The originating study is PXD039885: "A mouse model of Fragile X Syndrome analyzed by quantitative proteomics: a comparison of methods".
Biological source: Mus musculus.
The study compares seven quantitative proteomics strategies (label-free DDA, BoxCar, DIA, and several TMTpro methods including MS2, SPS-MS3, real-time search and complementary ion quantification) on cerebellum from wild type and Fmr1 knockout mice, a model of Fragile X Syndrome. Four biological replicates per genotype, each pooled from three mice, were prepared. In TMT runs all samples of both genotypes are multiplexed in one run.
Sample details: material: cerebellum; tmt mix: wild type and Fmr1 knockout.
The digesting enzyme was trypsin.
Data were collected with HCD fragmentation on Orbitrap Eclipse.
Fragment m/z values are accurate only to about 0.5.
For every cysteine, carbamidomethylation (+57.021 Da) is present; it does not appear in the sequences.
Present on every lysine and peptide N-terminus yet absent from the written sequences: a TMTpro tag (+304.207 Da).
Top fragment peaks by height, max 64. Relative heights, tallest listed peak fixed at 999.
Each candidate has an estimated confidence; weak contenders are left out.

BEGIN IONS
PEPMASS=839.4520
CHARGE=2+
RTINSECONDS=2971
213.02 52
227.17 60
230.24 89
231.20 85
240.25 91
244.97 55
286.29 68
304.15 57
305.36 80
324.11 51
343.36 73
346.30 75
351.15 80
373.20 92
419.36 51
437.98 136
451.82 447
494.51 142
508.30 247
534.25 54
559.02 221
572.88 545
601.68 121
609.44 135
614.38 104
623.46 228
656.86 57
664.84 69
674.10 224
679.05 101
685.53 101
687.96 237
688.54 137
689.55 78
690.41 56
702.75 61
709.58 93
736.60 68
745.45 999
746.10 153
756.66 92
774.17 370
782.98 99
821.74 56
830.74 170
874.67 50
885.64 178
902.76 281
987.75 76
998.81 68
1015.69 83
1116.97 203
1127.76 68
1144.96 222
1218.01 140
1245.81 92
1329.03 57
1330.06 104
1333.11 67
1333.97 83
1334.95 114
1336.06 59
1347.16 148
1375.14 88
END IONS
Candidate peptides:
1. RQLAELETEDGL [secure]
Modified residues: only the fixed ones | Formula: C65[13C]7H121N17[15N]2O26 | Precursor mass error: -0.7 ppm | Bond coverage: 8 of 11 | Source protein: Myotubularin-related protein 9 (Mtmr9, Q9Z2D0) | Protein's organism: Mus musculus | Measured neutral mass: 1676.889 Da | Residues whose order the peaks leave open: R1-L3, A4-E5
Fragment annotation: y3 at 304.15, y5 at 534.25, b3 at 702.75, b5 at 902.76, b6 at 1015.69, b7 at 1144.96, b7^2 at 572.88, b8 at 1245.81, b9 at 1375.14, b10^2 at 745.45, b11^2 at 774.17, y3-18 at 286.29, b3-17 at 685.53, b4-17 at 756.66, b5-17 at 885.64, b6-17 at 998.81, b7-17 at 1127.76, a5 at 874.67, y11 or a8 at 1218.01, precursor-18^2 at 830.74